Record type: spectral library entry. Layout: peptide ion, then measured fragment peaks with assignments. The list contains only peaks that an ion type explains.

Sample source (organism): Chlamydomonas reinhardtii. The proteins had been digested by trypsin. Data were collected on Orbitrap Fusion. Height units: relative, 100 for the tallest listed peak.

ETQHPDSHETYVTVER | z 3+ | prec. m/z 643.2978
110.07 37 imm. H
175.12 30 y1
225.10 14 int(SH)
457.69 24 b8-18^2
466.70 19 b8^2
478.20 22 b4-18
504.28 53 y4
522.21 23 b9-18^2
531.22 17 b9^2
566.22 13 int(PDSHE)
567.28 13 y9^2
567.78 14 y9^2 isotope
572.74 30 b10-18^2
581.74 20 b10^2
582.24 23 b10^2 isotope
603.35 37 y5
610.80 47 y10^2
637.29 100 parent-18^3
654.27 23 b11-18^2
707.83 38 y12-18^2
708.30 16 b6
716.84 64 y12^2
717.34 73 y12^2 isotope
766.41 64 y6
776.36 15 y13-18^2
867.46 73 y7
996.50 32 y8
Confidence in the match: confident